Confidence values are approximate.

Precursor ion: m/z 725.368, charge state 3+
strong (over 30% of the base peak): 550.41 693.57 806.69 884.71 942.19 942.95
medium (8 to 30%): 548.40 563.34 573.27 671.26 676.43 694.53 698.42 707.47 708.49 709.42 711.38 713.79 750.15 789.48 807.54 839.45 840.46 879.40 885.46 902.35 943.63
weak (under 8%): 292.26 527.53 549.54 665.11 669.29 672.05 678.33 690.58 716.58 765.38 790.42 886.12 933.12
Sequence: YKDGVLLGC(+57.02)DTLGAYGSTKR 99%
Modified residues: carbamidomethylation on C9
Formula: C94H152N26O31S
Calculated mass: 2173.0838 Da
Share of listed intensity explained: 57%
Cleavages seen: 11 of 19
Source protein: Proteasome subunit beta (CHLRE_06g280850v5, A8J212)
Order taken from the database: G4-V5, G8-D10, T11-L12, G13-A14, G16-S17, T18-R20
Ion assignments: b_2 (292.26); y_10(2+) (527.53); y_5 (548.40); y_5 M+1 (549.54); b_5 (563.34); y_19(3+) (671.26); b_6 (676.43); y_13(2+) (693.57); y_6 (711.38); y_14(2+) (750.15); y_7-17 (765.38); b_7 (789.48); y_15(2+) (806.69); y_8 (839.45); y_8 M+1 (840.46); y_17(2+) (884.71); b_17(2+) (886.12); y_18-18(2+) (933.12); y_18(2+) (942.19)

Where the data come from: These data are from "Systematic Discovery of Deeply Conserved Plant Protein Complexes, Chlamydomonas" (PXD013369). This sample is of Chlamydomonas reinhardtii origin. Digestion enzyme: trypsin. MS2 fragmentation method: CID. Fragments were measured at unit resolution, so match them within 0.5 m/z.